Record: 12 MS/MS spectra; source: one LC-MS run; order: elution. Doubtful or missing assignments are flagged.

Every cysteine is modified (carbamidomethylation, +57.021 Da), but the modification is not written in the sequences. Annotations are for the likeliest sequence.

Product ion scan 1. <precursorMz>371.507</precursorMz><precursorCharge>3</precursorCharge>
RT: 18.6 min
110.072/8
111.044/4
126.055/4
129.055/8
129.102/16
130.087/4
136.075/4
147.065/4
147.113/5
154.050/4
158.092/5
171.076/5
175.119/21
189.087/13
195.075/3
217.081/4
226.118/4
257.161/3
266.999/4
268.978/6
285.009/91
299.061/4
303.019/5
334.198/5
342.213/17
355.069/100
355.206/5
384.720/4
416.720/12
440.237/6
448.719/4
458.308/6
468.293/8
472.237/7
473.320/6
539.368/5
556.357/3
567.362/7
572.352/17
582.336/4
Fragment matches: y1-H2O = 129.10 | a2 = 189.09 | y7-CH4SO²⁺ = 416.72 | y4 = 473.32 | y1 = 147.11 | y7²⁺ = 448.72 | b2 = 217.08 | y1-NH3 = 130.09 | y5-CH4SO = 556.36
Plausible peptides:
#1 SEM(+15.99)EM(+15.99)GLRK	probable

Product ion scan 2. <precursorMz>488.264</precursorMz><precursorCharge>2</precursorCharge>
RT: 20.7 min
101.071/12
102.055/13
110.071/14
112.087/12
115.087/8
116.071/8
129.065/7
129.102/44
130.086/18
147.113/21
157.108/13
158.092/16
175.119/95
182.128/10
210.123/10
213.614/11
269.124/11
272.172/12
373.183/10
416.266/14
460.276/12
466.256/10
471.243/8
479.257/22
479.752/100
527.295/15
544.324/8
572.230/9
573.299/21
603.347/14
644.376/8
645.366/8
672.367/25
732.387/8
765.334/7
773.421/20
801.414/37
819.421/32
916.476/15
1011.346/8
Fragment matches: p-NH3²⁺ = 479.75 | y1 = 175.12 | b7 = 801.41 | y7 = 819.42 | b6 = 672.37 | p-H2O²⁺ = 479.26 | b5 = 573.30 | y1-NH3 = 158.09 | y5 = 603.35 | y1-H2O = 157.11 | imm(E) = 102.06 | imm(R-NH3) = 112.09 | b3 = 373.18 | a6 = 644.38 | y6 = 732.39
Plausible peptides:
#1 RSETVVER	secure

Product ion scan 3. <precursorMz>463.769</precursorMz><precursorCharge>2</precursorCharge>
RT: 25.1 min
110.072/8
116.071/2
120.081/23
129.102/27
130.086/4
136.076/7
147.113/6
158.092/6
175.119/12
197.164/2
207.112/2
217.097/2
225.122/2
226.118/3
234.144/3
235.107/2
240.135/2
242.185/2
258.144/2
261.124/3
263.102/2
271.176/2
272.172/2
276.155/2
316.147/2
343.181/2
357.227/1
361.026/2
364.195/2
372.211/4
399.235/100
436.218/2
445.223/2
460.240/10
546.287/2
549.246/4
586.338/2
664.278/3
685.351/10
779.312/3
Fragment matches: y1-H2O = 129.10 | y6 = 685.35 | y4 = 460.24 | y1 = 147.11 | y1-NH3 = 130.09 | y2 = 234.14 | y6²⁺ = 343.18 | b2 = 242.19
Plausible peptides:
#1 KLPQPESK	probable

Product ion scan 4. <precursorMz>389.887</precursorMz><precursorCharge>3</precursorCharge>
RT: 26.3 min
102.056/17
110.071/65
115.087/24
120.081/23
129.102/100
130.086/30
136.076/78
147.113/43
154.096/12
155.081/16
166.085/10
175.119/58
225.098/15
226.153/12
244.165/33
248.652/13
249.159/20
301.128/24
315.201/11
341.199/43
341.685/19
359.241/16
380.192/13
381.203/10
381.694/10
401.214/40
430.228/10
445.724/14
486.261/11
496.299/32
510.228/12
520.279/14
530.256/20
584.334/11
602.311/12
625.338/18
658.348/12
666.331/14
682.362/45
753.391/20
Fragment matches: y1 = 175.12 | y3 = 401.21 | y4 = 530.26 | imm(E) = 102.06 | y9²⁺ = 520.28 | b4-NH3 = 380.19 | y5 = 658.35
Plausible peptides:
#1 KGPNIKEPER	secure

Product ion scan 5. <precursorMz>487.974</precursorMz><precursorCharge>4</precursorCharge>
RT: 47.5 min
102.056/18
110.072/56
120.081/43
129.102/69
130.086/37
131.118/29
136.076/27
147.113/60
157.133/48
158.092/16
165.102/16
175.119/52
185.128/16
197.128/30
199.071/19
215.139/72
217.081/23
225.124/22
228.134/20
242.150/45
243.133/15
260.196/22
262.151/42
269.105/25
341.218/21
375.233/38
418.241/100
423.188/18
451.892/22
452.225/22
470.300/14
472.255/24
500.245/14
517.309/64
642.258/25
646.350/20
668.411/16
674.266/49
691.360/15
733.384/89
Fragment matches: imm(H) = 110.07 | y1 = 175.12 | b12²⁺ = 674.27 | a2 = 157.13 | y2 = 262.15 | y3 = 375.23 | y4-NH3 = 472.26 | int(LNL) = 341.22 | imm(E) = 102.06 | b2 = 185.13 | y1-NH3 = 158.09
Plausible peptides:
#1 AIMHHEGHM(+15.99)DDGLNLSR	uncertain
#2 AIM(+15.99)HHEGHMDDGLNLSR	outside chance
The site of the modification is ambiguous.
Likely interfering peptide: ELSEVGSVR [z=2] - b2 = 243.13 | y4 = 418.24 | y5 = 517.31 | y6 = 646.35 | y7 = 733.38

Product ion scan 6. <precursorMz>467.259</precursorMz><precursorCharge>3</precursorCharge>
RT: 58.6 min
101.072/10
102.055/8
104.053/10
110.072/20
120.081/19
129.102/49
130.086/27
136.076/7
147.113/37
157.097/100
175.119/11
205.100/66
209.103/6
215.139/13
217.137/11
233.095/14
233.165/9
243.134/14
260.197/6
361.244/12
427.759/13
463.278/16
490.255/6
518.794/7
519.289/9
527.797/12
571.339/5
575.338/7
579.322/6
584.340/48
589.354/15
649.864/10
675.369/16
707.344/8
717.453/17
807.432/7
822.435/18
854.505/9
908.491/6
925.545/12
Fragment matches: a2 = 205.10 | y1-H2O = 129.10 | y10²⁺ = 584.34 | y1 = 147.11 | y1-NH3 = 130.09 | imm(H) = 110.07 | y6 = 717.45 | y8²⁺ = 463.28 | y5 = 589.35 | b2 = 233.10 | int(LE) = 243.13 | int(TI) = 215.14 | y7²⁺ = 427.76 | y9²⁺ = 527.80 | y8 = 925.55 | y3 = 361.24 | y11²⁺ = 649.86 | imm(M) = 104.05 | y9-NH3²⁺ = 519.29 | y7 = 854.51 | imm(E) = 102.06 | y9-H2O²⁺ = 518.79 | y10-H2O²⁺ = 575.34 | int(AH) = 209.10 | y2 = 260.20 | y5-H2O = 571.34
Plausible peptides:
#1 TMLEAHKLDTIK	secure

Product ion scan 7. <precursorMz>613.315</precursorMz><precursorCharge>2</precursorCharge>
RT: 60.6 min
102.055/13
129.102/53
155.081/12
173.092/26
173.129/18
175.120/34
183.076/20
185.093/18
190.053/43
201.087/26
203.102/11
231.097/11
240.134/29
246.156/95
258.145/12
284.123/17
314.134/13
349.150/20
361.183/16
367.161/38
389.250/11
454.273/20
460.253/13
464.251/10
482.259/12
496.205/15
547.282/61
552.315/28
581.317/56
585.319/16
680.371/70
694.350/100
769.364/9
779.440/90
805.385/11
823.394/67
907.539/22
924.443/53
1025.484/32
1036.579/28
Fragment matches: y6 = 779.44 | y5 = 680.37 | p-CH4SO²⁺ = 581.32 | b1 = 190.05 | y1 = 175.12 | y8 = 1036.58 | y4 = 552.32 | y7 = 907.54 | y7²⁺ = 454.27 | imm(E) = 102.06 | b4-CH4SO = 482.26 | y3 = 389.25
Plausible peptides:
#1 (+42.01)-M(+15.99)EKVQYLTR	secure

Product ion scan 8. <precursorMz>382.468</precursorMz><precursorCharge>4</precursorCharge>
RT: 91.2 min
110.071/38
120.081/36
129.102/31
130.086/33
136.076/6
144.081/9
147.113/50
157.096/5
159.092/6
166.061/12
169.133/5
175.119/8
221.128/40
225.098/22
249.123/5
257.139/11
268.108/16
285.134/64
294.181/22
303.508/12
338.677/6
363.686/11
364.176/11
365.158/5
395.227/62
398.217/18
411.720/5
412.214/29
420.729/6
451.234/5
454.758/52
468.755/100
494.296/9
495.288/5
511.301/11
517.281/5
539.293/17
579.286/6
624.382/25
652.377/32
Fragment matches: b8²⁺ = 468.76 | b2 = 285.13 | y3 = 395.23 | y1 = 147.11 | int(TF-CO) = 221.13 | imm(H) = 110.07 | imm(F) = 120.08 | y1-NH3 = 130.09 | y1-H2O = 129.10 | b7²⁺ = 412.21 | y2 = 294.18 | b3 = 398.22 | b6²⁺ = 363.69 | a2 = 257.14 | y4 = 494.30 | b9²⁺ = 517.28 | int(TF) = 249.12
Plausible peptides:
#1 FHLGDRPIPVTFK	secure

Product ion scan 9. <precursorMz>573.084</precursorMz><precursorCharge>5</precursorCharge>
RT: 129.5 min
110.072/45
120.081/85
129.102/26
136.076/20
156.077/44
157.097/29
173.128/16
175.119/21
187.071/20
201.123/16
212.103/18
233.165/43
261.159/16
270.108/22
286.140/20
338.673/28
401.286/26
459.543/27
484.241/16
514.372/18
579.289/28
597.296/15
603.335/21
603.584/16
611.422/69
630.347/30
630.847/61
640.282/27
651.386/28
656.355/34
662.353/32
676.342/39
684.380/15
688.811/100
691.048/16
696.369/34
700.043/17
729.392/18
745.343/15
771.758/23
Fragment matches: y11²⁺ = 688.81 | imm(F) = 120.08 | imm(H) = 110.07 | y1 = 156.08 | a2 = 233.17 | y11³⁺ = 459.54 | y10²⁺ = 640.28 | int(PGD) = 270.11 | int(GEV) = 286.14 | int(PGDTI) = 484.24 | b2 = 261.16
Plausible peptides:
#1 IFPGDTILETGEVIPPMRDFPDQHH	uncertain

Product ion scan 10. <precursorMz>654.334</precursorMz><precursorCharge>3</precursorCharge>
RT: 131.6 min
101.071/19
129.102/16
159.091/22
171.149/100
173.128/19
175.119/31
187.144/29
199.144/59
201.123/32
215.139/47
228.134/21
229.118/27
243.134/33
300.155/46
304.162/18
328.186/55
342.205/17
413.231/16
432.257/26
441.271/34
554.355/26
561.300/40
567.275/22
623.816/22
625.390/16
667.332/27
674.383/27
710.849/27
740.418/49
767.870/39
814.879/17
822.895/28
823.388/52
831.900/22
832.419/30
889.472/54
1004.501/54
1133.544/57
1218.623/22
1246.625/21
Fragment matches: b2 = 215.14 | a2 = 187.14 | imm(W) = 159.09 | y11 = 1218.62 | y1-H2O = 129.10
Plausible peptides:
#1 LTGWADVSDALAELKDEK	uncertain
Likely interfering peptide: VVELLADIVQNSSLEDSQIEKER [z=4] - y1 = 175.12 | b2 = 199.14 | y2 = 304.16 | b3 = 328.19 | y3 = 432.26 | b4 = 441.27 | b5 = 554.36 | y4 = 561.30 | b6 = 625.39 | y5 = 674.38 | b7 = 740.42 | y7 = 889.47 | y8 = 1004.50 | y9 = 1133.54 | y10 = 1246.63

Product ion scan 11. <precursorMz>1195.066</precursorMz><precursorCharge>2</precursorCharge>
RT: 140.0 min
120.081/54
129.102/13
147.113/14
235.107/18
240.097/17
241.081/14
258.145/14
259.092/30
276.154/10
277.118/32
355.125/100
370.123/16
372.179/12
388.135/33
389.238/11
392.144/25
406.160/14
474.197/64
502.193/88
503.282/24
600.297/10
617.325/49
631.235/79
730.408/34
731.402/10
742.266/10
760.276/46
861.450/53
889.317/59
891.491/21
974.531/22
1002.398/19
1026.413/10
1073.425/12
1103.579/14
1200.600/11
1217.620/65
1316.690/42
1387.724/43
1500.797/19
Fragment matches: b3 = 355.13 | b4 = 502.19 | b5 = 631.24 | y10 = 1217.62 | a4 = 474.20 | b7 = 889.32 | imm(F) = 120.08 | y7 = 861.45 | y5 = 617.33 | b6 = 760.28 | y12 = 1387.72 | y11 = 1316.69 | y6 = 730.41 | int(EEE) = 388.14 | int(FE) = 277.12 | int(EE) = 259.09 | int(DFE) = 392.14 | y4 = 503.28 | y8 = 974.53 | b8 = 1002.40 | y13 = 1500.80 | b2 = 240.10 | int(EEE-H2O) = 370.12 | y1 = 147.11 | int(EE-H2O) = 241.08 | int(FEE) = 406.16 | y2-H2O = 258.15 | y9 = 1103.58 | y1-H2O = 129.10 | y10-NH3 = 1200.60 | y3 = 389.24 | y5-NH3 = 600.30 | y2 = 276.15 | b6-H2O = 742.27
Plausible peptides:
#1 (-17.03)-QQDFEEELAVNEIMLNNLEK	secure

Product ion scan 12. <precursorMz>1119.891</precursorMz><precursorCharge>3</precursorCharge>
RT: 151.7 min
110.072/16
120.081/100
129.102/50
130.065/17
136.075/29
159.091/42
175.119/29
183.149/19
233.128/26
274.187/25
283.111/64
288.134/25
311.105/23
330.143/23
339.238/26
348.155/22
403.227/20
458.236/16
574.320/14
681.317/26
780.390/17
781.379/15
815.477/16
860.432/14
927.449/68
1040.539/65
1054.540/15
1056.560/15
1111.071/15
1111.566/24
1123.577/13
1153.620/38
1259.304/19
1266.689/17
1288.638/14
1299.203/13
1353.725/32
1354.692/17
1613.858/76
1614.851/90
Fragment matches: imm(F) = 120.08 | y13 M+1 = 1614.85 | y13 = 1613.86 | y7 = 927.45 | y8 = 1040.54 | a2 = 283.11 | imm(W) = 159.09 | y9 = 1153.62 | y11 = 1353.73 | y1 = 175.12 | imm(Y) = 136.08 | y5 = 681.32 | int(PLK) = 339.24 | y2 = 274.19 | int(TW) = 288.13 | b2 = 311.11 | int(PYS-H2O) = 330.14 | int(PYS) = 348.16 | y3 = 403.23 | y10 = 1266.69 | y6 = 780.39 | int(PYSLL) = 574.32
Plausible peptides:
#1 M(+15.99)YPLKPTWWFCAFPYSLLIFVYDEVR	probable

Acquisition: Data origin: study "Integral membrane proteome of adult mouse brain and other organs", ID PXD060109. This sample is of Mus musculus origin. Membrane preparations extracted with 100 mM Na2CO3 pH 11, pellets solubilized in ComplexioLyte91, short SDS-PAGE, in-gel tryptic digestion; nanoLC C18 reversed-phase, LTQ Orbitrap XL (also Q Exactive HF-X), label-free quantification. Recorded for this sample: genotype: wild type; material: heart; extract: integral membrane fraction (carbonate-extracted); time: adult. The proteins had been digested by trypsin.